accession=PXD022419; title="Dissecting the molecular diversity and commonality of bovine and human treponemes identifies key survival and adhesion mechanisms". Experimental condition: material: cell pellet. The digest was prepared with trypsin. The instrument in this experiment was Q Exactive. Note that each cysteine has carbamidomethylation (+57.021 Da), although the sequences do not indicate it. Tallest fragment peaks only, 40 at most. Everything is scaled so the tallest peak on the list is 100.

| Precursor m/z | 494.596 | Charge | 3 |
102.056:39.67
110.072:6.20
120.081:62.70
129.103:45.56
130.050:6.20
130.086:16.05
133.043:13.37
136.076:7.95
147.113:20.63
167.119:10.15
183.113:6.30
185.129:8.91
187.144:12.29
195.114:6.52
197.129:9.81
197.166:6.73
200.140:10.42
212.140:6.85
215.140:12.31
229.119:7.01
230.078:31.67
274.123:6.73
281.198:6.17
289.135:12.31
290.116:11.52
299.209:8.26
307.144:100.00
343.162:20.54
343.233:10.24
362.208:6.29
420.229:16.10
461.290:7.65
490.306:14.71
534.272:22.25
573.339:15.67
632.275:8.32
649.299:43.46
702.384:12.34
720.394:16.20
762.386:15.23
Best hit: KTLFTELDNICK
Reliability: 99%
Modifications: only the fixed ones | Formula: C65H108N16O21S | Share of listed intensity explained: 87% | Bonds covered: 8 of 11 | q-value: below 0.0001 | Source protein: 3-hydroxybutyryl-CoA dehydrogenase (HMPREF9195_00258, A0AA87TFI9) | Protein positions: 95-106 | Precursor neutral mass: 1480.766 Da
Fragment ions:
* 147.113 = y_1 +K
* 307.144 = y_2 +C
* 420.229 = y_3 +I
* 534.272 = y_4 +N
* 649.299 = y_5 +D
* 762.386 = y_6 +L
* 343.233 = b_3 +KTL
* 490.306 = b_4 +F
* 720.394 = b_6 +TE
* 129.103 = y_1-H2O
* 130.086 = y_1-NH3
* 289.135 = y_2-H2O
* 290.116 = y_2-NH3
* 632.275 = y_5-NH3
* 212.140 = b_2-H2O
* 573.339 = b_5-H2O
* 702.384 = b_6-H2O
* 187.144 = internal-TL-CO
* 197.129 = internal-TL-H2O
* 215.140 = internal-TL
* 229.119 = internal-LD
* 230.078 = internal-DN
* 274.123 = internal-IC
* 343.162 = internal-LDN
* 362.208 = internal-TLF
* 102.056 = imm(E)
* 120.081 = imm(F)
* 133.043 = imm(C(cam))